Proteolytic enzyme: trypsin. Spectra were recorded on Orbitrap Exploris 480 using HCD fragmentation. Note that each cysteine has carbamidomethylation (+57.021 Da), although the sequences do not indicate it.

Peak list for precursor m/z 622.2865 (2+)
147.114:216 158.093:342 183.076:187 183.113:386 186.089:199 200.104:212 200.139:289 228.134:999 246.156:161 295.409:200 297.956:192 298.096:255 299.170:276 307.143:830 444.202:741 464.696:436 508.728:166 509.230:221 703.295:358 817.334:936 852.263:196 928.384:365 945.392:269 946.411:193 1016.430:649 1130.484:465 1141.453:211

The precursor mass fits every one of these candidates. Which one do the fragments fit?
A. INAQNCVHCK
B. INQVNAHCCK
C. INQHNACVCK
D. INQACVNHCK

A

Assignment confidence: high, 99%
Fragment assignments: y1 (147.114), y2 (307.143), y3 (444.202), y5 (703.295), y6 (817.334), y7 (945.392), y8 (1016.430), y8++ (508.728), y9 (1130.484), b2 (228.134), b3 (299.170), y7-NH3 (928.384), y7-NH3++ (464.696), a2 (200.139), int NA-CO (158.093), int NA (186.089), int AQ (200.104), int HC (298.096)